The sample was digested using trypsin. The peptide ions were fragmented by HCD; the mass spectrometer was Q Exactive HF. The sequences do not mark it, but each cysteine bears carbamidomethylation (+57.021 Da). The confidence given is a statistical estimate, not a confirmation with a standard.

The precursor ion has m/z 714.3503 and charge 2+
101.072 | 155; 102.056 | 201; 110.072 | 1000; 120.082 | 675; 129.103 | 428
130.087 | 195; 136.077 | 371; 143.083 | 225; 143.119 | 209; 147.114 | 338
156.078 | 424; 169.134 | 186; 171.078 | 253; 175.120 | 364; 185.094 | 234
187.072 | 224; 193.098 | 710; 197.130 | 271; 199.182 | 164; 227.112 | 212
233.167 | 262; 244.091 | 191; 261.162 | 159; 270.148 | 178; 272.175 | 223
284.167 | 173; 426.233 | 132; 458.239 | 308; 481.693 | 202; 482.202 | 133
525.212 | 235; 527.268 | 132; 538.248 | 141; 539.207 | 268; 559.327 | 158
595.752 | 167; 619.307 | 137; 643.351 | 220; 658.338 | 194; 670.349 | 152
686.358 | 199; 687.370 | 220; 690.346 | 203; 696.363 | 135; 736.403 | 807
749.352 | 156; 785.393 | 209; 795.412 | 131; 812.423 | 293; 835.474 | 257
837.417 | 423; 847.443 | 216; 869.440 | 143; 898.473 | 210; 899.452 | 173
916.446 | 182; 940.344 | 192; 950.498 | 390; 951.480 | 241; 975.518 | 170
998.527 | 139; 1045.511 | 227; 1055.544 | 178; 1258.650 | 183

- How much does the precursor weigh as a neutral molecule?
  1426.686 Da. Working: subtract the proton mass 1.00728 from the m/z, then multiply by 2.

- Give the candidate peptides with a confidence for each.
  - EGGEGYVPTSYLR [0.99]

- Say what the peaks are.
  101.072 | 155 n/a; 102.056 | 201 a1; 110.072 | 1000 n/a; 120.082 | 675 n/a; 129.103 | 428 n/a
130.087 | 195 n/a; 136.077 | 371 Imm-Y; 143.083 | 225 n/a; 143.119 | 209 n/a; 147.114 | 338 n/a
156.078 | 424 n/a; 169.134 | 186 n/a; 171.078 | 253 n/a; 175.120 | 364 y1; 185.094 | 234 n/a
187.072 | 224 b2; 193.098 | 710 n/a; 197.130 | 271 n/a; 199.182 | 164 n/a; 227.112 | 212 n/a
233.167 | 262 n/a; 244.091 | 191 b3; 261.162 | 159 n/a; 270.148 | 178 n/a; 272.175 | 223 n/a
284.167 | 173 n/a; 426.233 | 132 n/a; 458.239 | 308 n/a; 481.693 | 202 n/a; 482.202 | 133 n/a
525.212 | 235 n/a; 527.268 | 132 n/a; 538.248 | 141 n/a; 539.207 | 268 n/a; 559.327 | 158 n/a
595.752 | 167 n/a; 619.307 | 137 n/a; 643.351 | 220 n/a; 658.338 | 194 n/a; 670.349 | 152 n/a
686.358 | 199 n/a; 687.370 | 220 n/a; 690.346 | 203 n/a; 696.363 | 135 n/a; 736.403 | 807 y6
749.352 | 156 n/a; 785.393 | 209 n/a; 795.412 | 131 n/a; 812.423 | 293 n/a; 835.474 | 257 y7
837.417 | 423 n/a; 847.443 | 216 n/a; 869.440 | 143 n/a; 898.473 | 210 n/a; 899.452 | 173 n/a
916.446 | 182 n/a; 940.344 | 192 n/a; 950.498 | 390 n/a; 951.480 | 241 n/a; 975.518 | 170 n/a
998.527 | 139 y8; 1045.511 | 227 n/a; 1055.544 | 178 y9; 1258.650 | 183 n/a
Probable co-eluting peptide: DPDDHTVCHLLFANQTEK [z=3] - y1 147.114, y5 619.307, y6 690.346, y7 837.417, b8 940.344, y8 950.498